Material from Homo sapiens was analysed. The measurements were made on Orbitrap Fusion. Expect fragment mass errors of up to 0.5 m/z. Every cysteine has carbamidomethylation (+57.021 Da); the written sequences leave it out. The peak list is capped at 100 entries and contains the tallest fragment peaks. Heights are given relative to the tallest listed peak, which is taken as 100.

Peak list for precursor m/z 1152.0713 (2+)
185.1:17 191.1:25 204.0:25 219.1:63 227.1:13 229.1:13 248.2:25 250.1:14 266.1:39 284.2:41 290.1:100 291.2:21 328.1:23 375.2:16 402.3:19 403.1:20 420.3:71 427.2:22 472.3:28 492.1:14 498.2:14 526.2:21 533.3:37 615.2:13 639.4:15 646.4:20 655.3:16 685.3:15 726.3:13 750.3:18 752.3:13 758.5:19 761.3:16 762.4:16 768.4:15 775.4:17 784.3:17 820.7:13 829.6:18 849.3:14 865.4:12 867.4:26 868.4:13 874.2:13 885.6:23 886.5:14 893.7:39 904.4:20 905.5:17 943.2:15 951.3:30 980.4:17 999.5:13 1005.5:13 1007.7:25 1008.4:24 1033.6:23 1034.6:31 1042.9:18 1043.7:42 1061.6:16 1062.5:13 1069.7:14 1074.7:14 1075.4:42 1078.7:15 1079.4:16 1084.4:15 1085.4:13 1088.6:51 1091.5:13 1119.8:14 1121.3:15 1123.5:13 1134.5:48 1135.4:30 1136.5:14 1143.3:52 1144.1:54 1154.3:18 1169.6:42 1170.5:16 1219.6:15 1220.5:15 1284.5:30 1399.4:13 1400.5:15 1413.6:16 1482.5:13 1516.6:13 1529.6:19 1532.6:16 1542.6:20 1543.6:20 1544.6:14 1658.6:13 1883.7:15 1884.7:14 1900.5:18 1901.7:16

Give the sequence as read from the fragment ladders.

At charge 2+, a precursor m/z of 1152.0713 gives a neutral mass of 2302.128 Da.

The y series goes from the C-terminus, and its starting value is water plus a proton (19.018):
y2 284.2: +265.2 = a mass that would fit H + K/Q
y(n) 420.3: +136.1 = residues not identified by this step
y(n) 533.3: +113.0 = L/I
y(n) 646.4: +113.1 = L/I
y(n) 775.4: +129.0 = E
y(n) 904.4: +129.0 = E
y(n) 1033.6: +129.2 = E
y(n) 1169.6: +136.0 = residues not identified by this step
y(n) 1284.5: +114.9 = D
y(n) 1413.6: +129.1 = E
Interval from the last y ion to the full peptide (MH+): 889.5 = residues not identified by this step

The b series is read from the N-terminus and starts from a proton (1.007):
b2 219.1: +218.1 = a mass that would fit A + F, or A + M(+15.99), or M + S
b3 290.1: +71.0 = A
b4 403.1: +113.0 = L/I
b(n) 761.3: +358.2 = residues not identified by this step
b(n) 1134.5: +373.2 = residues not identified by this step

b 761.3 plus y 1413.6 differs from the neutral mass plus two protons by 129.2 = E

These steps get as far as (218.1 Da)AL(358.2 Da)EED(136.0 Da)EEELL(136.1 Da)(265.2 Da), leaving the gaps open. Each L may be isoleucine.

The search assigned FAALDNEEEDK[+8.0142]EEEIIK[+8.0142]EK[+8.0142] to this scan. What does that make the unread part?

- FA: calculated 218.106, observed 218.1
- DNE: calculated 358.112, observed 358.2
- K[+8.0142]: calculated 136.109, observed 136.0
- K[+8.0142]: calculated 136.109, observed 136.1
- EK[+8.0142]: calculated 265.152, observed 265.2
The peptide's calculated mass is 2302.128 Da.

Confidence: 99%
Ions assigned:
284.2: y2
420.3: y3
533.3: y4
646.4: y5
775.4: y6
904.4: y7
1033.6: y8
1169.6: y9
1284.5: y10
1413.6: y11
893.7: y14 2+
1007.7: y16 2+
1078.7: y18 2+
219.1: b2
290.1: b3
403.1: b4
761.3: b7
1134.5: b10
402.3: y3-H2O
615.2: b6-NH3
191.1: a2
375.2: a4
1143.3: precursor-H2O 2+
1135.4: b10 isotope
1170.5: y9 isotope